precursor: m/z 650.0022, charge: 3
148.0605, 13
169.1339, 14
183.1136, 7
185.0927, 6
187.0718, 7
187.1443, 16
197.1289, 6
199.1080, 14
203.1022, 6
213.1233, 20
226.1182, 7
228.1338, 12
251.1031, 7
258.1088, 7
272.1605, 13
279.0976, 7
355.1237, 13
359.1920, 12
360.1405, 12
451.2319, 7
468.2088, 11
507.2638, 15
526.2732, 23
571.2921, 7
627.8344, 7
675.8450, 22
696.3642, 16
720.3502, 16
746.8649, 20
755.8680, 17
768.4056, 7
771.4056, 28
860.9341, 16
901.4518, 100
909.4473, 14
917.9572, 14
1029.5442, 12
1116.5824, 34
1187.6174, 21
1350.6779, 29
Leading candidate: INGEAIYASKPWRVQSE - very high, 98%
Mass error: -0.1 ppm
Intensity explained: 50%
Backbone bonds with an ion: 8 of 16
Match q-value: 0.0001
Source protein: Tissue alpha-L-fucosidase (Fuca1, Q99LJ1)
Neutral mass: 1946.985 Da
Marked peaks: 148.06 (y1), 187.07 (internal GE), 228.13 (b2), 258.11 (internal GEA), 451.23 (y7(2+)), 468.21 (b5-NH3), 675.85 (y11(2+)), 860.93 (y15(2+)), 901.45 (y7), 909.45 (y16-NH3(2+)), 917.96 (y16(2+)), 1029.54 (y8), 1116.58 (y9), 1187.62 (y10), 1350.68 (y11)

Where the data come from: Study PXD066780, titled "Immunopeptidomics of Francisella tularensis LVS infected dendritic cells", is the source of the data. Proteolytic digestion was not part of the sample preparation. Mass spectrometer used: Q Exactive.